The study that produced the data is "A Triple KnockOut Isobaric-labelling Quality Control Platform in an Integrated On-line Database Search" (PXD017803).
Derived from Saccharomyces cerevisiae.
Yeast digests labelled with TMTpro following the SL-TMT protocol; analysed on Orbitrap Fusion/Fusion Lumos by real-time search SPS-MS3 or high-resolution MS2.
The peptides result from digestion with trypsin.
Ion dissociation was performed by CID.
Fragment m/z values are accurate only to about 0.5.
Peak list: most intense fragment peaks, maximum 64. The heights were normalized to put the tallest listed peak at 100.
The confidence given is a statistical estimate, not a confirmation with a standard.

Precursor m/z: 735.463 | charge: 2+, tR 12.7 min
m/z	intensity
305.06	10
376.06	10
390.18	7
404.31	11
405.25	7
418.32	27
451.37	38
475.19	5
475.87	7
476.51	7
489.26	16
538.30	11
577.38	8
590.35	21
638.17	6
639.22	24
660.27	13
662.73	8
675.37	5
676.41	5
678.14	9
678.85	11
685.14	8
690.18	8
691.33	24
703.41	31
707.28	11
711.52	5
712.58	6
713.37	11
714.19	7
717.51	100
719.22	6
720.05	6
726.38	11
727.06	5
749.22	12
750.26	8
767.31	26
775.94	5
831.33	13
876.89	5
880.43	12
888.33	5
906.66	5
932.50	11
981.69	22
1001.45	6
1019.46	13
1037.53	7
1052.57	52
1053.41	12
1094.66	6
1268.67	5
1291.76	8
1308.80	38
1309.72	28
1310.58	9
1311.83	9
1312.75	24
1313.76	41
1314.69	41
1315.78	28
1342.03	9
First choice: [iTRAQ8plex]-IATIQTSK[iTRAQ8plex] [0.99]
Modifications: an iTRAQ 8-plex tag on the N-terminus and an iTRAQ 8-plex tag on K8; Chemical formula: C51[13C]14H116N16[15N]2O19; Calculated mass: 1468.9075 Da; Explained intensity: 37%; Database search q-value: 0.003; Organism: Saccharomyces cerevisiae
Assigned peaks:
390.18  a1
418.32  b1
451.37  y1
489.26  b2
538.30  y2
590.35  b3
639.22  y3
675.37  a4
703.41  b4
726.38  p-18(2+)
767.31  y4
831.33  b5
880.43  y5
932.50  b6
981.69  y6
1001.45  b7-18
1019.46  b7
1052.57  y7
1053.41  y7+i